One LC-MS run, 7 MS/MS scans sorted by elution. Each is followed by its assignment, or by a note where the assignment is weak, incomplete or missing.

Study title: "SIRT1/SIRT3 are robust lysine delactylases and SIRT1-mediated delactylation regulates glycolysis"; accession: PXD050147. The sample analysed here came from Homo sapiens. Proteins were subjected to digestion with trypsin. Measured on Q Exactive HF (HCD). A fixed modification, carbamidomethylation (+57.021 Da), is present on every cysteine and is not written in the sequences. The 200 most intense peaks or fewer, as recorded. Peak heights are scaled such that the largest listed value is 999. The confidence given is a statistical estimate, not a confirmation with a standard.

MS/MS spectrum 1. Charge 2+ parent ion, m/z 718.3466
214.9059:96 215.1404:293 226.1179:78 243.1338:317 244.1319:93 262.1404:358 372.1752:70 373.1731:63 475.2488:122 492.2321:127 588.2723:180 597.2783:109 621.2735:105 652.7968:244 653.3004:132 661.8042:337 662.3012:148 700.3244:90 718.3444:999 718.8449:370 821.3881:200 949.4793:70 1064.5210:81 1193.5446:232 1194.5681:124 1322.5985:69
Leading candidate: IEEDKK(lac)ETEDK, probability 90%
Formula: C59H98N14O27
Error: +4.2 ppm
Intensity explained: 92%
Bonds covered: 8 of 10
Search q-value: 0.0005
Order taken from the database: T8-E9, D10-K11
Matched peaks: 215.1404 (a2); 243.1338 (b2); 244.1319 (y2-H2O); 262.1404 (y2); 372.1752 (b3); 373.1731 (y3-H2O); 475.2488 (y7++); 492.2321 (y4); 588.2723 (y9-H2O++); 597.2783 (y9++); 621.2735 (y5); 652.7968 (y10-H2O++); 653.3004 (y10-H2O++ M+1); 661.8042 (y10++); 662.3012 (y10++ M+1); 718.3444 (prec++); 718.8449 (prec++ M+1); 821.3881 (y6); 949.4793 (y7); 1064.5210 (y8); 1193.5446 (y9); 1322.5985 (y10)

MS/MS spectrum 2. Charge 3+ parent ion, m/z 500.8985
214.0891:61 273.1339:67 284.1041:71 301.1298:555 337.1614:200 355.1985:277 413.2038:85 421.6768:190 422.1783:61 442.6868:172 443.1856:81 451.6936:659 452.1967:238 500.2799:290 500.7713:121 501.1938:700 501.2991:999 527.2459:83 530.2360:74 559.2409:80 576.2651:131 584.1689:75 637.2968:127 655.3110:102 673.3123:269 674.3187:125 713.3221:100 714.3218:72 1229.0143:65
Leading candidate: YHPDK(lac)NPNEGEK with an M+1 precursor, probability 40%; else anything else, probability 60%
Matched peaks: 273.1339 (a2); 301.1298 (b2); 337.1614 (y6++); 413.2038 (int(PDK(lac))); 527.2459 (int(PDK(lac)N)); 559.2409 (y5-NH3); 576.2651 (y5); 655.3110 (y6-H2O); 673.3123 (y6); 674.3187 (y6 M+1); 713.3221 (b5); 714.3218 (b5 M+1)

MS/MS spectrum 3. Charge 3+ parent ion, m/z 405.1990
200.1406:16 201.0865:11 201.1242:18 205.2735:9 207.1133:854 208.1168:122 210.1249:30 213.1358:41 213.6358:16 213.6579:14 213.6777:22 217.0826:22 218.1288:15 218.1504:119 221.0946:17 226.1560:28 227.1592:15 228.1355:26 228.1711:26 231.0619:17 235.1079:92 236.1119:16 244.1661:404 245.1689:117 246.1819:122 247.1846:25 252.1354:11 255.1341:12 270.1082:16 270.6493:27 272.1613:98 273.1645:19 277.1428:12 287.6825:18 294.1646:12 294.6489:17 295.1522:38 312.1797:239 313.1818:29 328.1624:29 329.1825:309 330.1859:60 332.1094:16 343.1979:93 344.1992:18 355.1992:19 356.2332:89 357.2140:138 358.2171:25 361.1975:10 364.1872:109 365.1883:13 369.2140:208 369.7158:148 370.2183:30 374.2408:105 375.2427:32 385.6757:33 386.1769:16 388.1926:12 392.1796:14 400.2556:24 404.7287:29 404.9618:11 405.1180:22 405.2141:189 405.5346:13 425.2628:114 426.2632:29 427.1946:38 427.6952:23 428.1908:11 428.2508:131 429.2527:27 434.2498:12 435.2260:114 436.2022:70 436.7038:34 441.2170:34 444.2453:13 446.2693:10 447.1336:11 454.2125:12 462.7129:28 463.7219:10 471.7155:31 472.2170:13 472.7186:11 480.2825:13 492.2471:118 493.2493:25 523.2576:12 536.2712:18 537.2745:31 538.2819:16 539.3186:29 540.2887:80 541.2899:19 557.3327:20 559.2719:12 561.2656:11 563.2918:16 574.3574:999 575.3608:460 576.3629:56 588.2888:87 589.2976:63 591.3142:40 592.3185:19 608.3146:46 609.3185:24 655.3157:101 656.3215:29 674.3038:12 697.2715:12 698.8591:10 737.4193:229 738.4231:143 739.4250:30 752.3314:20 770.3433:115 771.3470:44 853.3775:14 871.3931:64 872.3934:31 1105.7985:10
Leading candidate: K(lac)AATDDDLHR, probability 90%
Formula: C49H80N16O20
Error: +1.4 ppm
Intensity explained: 26%
Bonds covered: 7 of 9
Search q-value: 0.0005
Order taken from the database: K1-A2, H9-R10
Matched peaks: 213.1358 (y3++); 213.6358 (y3++ M+1); 244.1661 (a2); 245.1689 (a2 M+1); 255.1341 (b2-NH3); 270.6493 (y4++); 272.1613 (b2); 273.1645 (b2 M+1); 295.1522 (y2-NH3); 312.1797 (y2); 313.1818 (y2 M+1); 328.1624 (y5++); 332.1094 (int(TDD)); 343.1979 (b3); 344.1992 (b3 M+1); 385.6757 (y6++); 386.1769 (y6++ M+1); 425.2628 (y3); 426.2632 (y3 M+1); 427.1946 (y7-H2O++); 427.6952 (y7-H2O++ M+1); 436.2022 (y7++); 436.7038 (y7++ M+1); 444.2453 (b4); 447.1336 (int(TDDD)); 462.7129 (y8-H2O++); 471.7155 (y8++); 472.2170 (y8++ M+1); 472.7186 (y8++ M+2); 523.2576 (y4-NH3); 540.2887 (y4); 541.2899 (y4 M+1); 559.2719 (b5); 655.3157 (y5); 656.3215 (y5 M+1); 674.3038 (b6); 752.3314 (y6-H2O); 770.3433 (y6); 771.3470 (y6 M+1); 853.3775 (y7-H2O); 871.3931 (y7); 872.3934 (y7 M+1)

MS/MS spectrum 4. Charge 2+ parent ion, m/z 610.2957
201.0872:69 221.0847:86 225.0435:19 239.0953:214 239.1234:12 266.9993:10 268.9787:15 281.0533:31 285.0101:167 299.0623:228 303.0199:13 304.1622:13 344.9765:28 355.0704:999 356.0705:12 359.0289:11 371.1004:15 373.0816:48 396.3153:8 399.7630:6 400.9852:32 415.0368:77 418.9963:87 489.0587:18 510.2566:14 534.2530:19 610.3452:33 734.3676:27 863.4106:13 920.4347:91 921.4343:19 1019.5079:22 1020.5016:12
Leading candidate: AEVGEK(lac)TEER, probability 40%; else anything else, probability 60%
Matched peaks: 201.0872 (b2); 304.1622 (y2); 510.2566 (y8++); 534.2530 (y4); 734.3676 (y5); 863.4106 (y6); 920.4347 (y7); 921.4343 (y7 M+1); 1019.5079 (y8)

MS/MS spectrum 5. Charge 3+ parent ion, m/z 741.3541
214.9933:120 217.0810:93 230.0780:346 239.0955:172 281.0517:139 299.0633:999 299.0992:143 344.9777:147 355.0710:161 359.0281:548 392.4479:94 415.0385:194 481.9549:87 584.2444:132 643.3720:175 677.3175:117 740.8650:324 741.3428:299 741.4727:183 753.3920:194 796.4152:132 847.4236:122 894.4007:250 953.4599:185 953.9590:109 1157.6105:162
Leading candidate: DNSPDSTPNHPSQTTPAQK(lac)K, probability 30%; else anything else, probability 70%
Matched peaks: 230.0780 (b2); 299.0992 (b3-H2O); 643.3720 (y5); 741.3428 (prec+++); 753.3920 (y13++); 847.4236 (y15++); 953.4599 (y17++); 953.9590 (y17++ M+1); 1157.6105 (y10)

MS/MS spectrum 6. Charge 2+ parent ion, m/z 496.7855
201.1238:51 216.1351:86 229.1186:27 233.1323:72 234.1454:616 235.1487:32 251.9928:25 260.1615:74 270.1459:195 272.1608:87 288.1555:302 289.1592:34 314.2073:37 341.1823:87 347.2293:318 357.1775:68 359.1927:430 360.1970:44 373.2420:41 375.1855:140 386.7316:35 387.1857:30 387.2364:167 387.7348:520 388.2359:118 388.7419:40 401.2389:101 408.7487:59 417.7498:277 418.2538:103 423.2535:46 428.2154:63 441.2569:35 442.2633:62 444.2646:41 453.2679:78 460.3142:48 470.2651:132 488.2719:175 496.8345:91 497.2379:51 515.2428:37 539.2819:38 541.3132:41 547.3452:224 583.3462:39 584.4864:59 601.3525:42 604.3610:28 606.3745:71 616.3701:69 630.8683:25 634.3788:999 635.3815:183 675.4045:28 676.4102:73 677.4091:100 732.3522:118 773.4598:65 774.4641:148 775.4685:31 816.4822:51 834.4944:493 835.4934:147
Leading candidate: SAK(lac)SSIISK, probability 75%; else anything else, probability 25%
Matched peaks: 201.1238 (int(SI)); 216.1351 (y2-H2O); 234.1454 (y2); 235.1487 (y2 M+1); 260.1615 (int(K(lac)S-CO)); 270.1459 (int(K(lac)S-H2O)); 272.1608 (int(AK(lac))); 288.1555 (int(K(lac)S)); 289.1592 (int(K(lac)S) M+1); 314.2073 (int(SII)); 341.1823 (b3-H2O); 347.2293 (y3); 357.1775 (int(K(lac)SS-H2O)); 359.1927 (b3); 360.1970 (b3 M+1); 375.1855 (int(K(lac)SS)); 401.2389 (int(SSII)); 408.7487 (y7-H2O++); 417.7498 (y7++); 418.2538 (y7++ M+1); 428.2154 (b4-H2O); 444.2646 (y8-H2O++); 453.2679 (y8++); 460.3142 (y4); 488.2719 (prec-NH3++); 515.2428 (b5-H2O); 547.3452 (y5); 616.3701 (y6-H2O); 634.3788 (y6); 635.3815 (y6 M+1); 816.4822 (y7-H2O); 834.4944 (y7); 835.4934 (y7 M+1)

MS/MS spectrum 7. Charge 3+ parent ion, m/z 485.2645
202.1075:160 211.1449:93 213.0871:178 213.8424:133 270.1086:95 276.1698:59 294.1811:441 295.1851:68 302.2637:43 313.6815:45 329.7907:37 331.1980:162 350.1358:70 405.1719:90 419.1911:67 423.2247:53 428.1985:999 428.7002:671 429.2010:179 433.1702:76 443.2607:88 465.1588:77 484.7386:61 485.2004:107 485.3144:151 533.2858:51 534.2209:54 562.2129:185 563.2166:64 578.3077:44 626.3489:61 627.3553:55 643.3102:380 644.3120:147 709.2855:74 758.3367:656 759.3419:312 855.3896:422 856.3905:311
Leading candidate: K(lac)PEAKFFTTPSK with an M+1 precursor, probability 35%; else anything else, probability 65%
Matched peaks: 313.6815 (b5++); 331.1980 (y3); 533.2858 (y5); 578.3077 (y10++); 626.3489 (b5); 627.3553 (b5 M+1)